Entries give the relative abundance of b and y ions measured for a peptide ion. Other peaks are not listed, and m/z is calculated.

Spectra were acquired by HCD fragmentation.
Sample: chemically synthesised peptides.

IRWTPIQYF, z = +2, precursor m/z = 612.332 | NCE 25
-----
166.086 : 26.0 "y1"
270.192 : 3.0 "b2"
327.690 : 5.0 "b5++"
329.150 : 46.0 "y2"
384.232 : 3.0 "b6++"
448.261 : 21.0 "b7++"
457.208 : 4.0 "y3"
529.793 : 19.0 "b8++"
555.790 : 3.0 "y8++"
557.319 : 19.0 "b4"
667.345 : 7.0 "y5"
767.456 : 34.0 "b6"
895.515 : 100.0 "b7"
1058.578 : 19.0 "b8"
-----

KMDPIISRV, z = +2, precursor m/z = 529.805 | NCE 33
-----
260.143 : 3.0 "b2"
342.724 : 3.0 "y6++"
361.219 : 3.0 "y3"
375.170 : 20.0 "b3"
474.303 : 6.0 "y4"
587.388 : 3.0 "y5"
684.440 : 100.0 "y6"
799.467 : 27.0 "y7"
930.508 : 20.0 "y8"
-----

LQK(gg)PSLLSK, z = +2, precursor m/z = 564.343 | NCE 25
-----
147.113 : 13.0 "y1"
234.145 : 18.0 "y2"
242.150 : 42.0 "b2"
347.229 : 6.0 "y3"
443.771 : 21.0 "y7++"
484.288 : 65.0 "b3"
507.801 : 45.0 "y8++"
581.341 : 4.0 "b4"
644.398 : 100.0 "y6"
781.457 : 4.0 "b6"
886.536 : 89.0 "y7"
894.541 : 11.0 "b7"
981.573 : 6.0 "b8"
1014.594 : 3.0 "y8"
-----

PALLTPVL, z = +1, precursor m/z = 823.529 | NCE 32
-----
169.097 : 43.0 "b2"
231.170 : 6.0 "y2"
282.181 : 100.0 "b3"
328.223 : 48.0 "y3"
395.265 : 42.0 "b4"
429.271 : 25.0 "y4"
496.313 : 48.0 "b5"
593.366 : 6.0 "b6"
692.434 : 6.0 "b7"
-----

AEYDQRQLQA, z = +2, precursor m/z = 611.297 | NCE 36
-----
201.087 : 100.0 "b2"
218.114 : 13.0 "y2"
364.150 : 3.0 "b3"
446.201 : 2.0 "b7++"
479.177 : 3.0 "b4"
615.357 : 15.0 "y5"
743.416 : 66.0 "y6"
763.337 : 25.0 "b6"
858.443 : 44.0 "y7"
891.396 : 34.0 "b7"
1004.480 : 32.0 "b8"
1021.506 : 57.0 "y8"
1132.538 : 3.0 "b9"
1150.549 : 2.0 "y9"
-----

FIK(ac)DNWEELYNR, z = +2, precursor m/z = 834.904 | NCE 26
-----
175.119 : 9.0 "y1"
261.160 : 24.0 "b2"
289.162 : 34.0 "y2"
431.265 : 50.0 "b3"
452.225 : 52.0 "y3"
546.292 : 14.0 "b4"
565.309 : 34.0 "y4"
660.335 : 7.0 "b5"
694.352 : 39.0 "y5"
704.828 : 81.0 "y10++"
761.370 : 15.0 "y11++"
823.394 : 56.0 "y6"
846.414 : 11.0 "b6"
975.457 : 3.0 "b7"
1009.474 : 35.0 "y7"
1104.500 : 6.0 "b8"
1123.517 : 45.0 "y8"
1217.584 : 5.0 "b9"
1238.544 : 100.0 "y9"
1380.647 : 2.0 "b10"
1408.649 : 74.0 "y10"
-----

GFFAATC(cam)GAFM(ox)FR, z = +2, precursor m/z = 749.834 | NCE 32
-----
175.119 : 16.7 "y1"
205.097 : 44.4 "b2"
322.187 : 18.9 "y2"
352.166 : 100.0 "b3"
423.203 : 33.3 "b4"
452.694 : 15.6 "y7++"
469.223 : 15.6 "y3"
494.240 : 8.9 "b5"
616.291 : 21.1 "y4"
687.328 : 14.4 "y5"
744.350 : 71.1 "y6"
904.380 : 71.1 "y7"
1005.428 : 97.8 "y8"
1076.465 : 78.9 "y9"
1147.502 : 48.9 "y10"
1294.571 : 6.7 "y11"
-----

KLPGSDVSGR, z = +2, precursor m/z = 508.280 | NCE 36
-----
175.119 : 3.0 "y1"
232.140 : 1.0 "y2"
242.186 : 8.0 "b2"
319.172 : 5.0 "y3"
387.691 : 59.0 "y8++"
418.241 : 21.0 "y4"
444.233 : 2.0 "y9++"
533.268 : 4.0 "y5"
620.300 : 11.0 "y6"
677.321 : 32.0 "y7"
774.374 : 100.0 "y8"
887.458 : 6.0 "y9"
-----

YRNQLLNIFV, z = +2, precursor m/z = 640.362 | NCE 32
-----
118.086 : 3.0 "y1"
265.155 : 51.0 "y2"
320.172 : 2.0 "b2"
338.182 : 5.0 "b5++"
394.724 : 5.0 "b6++"
434.215 : 2.0 "b3"
451.746 : 13.0 "b7++"
508.288 : 20.0 "b8++"
562.273 : 9.0 "b4"
675.357 : 21.0 "b5"
788.441 : 26.0 "b6"
902.484 : 100.0 "b7"
1015.568 : 61.0 "b8"
1162.637 : 5.0 "b9"
-----

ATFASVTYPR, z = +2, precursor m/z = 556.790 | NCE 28
-----
173.092 : 25.0 "b2"
175.119 : 3.0 "y1"
272.172 : 20.0 "y2"
318.179 : 11.0 "y5++"
320.160 : 24.0 "b3"
361.695 : 2.0 "y6++"
391.198 : 14.0 "b4"
435.235 : 22.0 "y3"
470.748 : 12.0 "y8++"
478.230 : 4.0 "b5"
521.272 : 2.0 "y9++"
536.283 : 66.0 "y4"
635.351 : 32.0 "y5"
678.346 : 1.0 "b7"
722.383 : 100.0 "y6"
793.420 : 60.0 "y7"
940.489 : 35.0 "y8"
-----

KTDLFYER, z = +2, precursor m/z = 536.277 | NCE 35
-----
175.119 : 38.6 "y1"
230.150 : 8.4 "b2"
304.162 : 6.0 "y2"
345.177 : 9.6 "b3"
458.261 : 2.4 "b4"
467.225 : 21.7 "y3"
605.329 : 1.2 "b5"
614.293 : 41.0 "y4"
727.377 : 62.6 "y5"
842.404 : 73.5 "y6"
943.452 : 100.0 "y7"
-----

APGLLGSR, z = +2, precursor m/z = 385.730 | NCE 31
-----
169.097 : 8.0 "b2"
175.119 : 6.0 "y1"
226.119 : 7.0 "b3"
262.151 : 2.0 "y2"
319.172 : 24.0 "y3"
339.203 : 2.0 "b4"
350.211 : 42.0 "y7++"
432.257 : 42.0 "y4"
545.341 : 19.0 "y5"
602.362 : 100.0 "y6"
699.415 : 11.0 "y7"
-----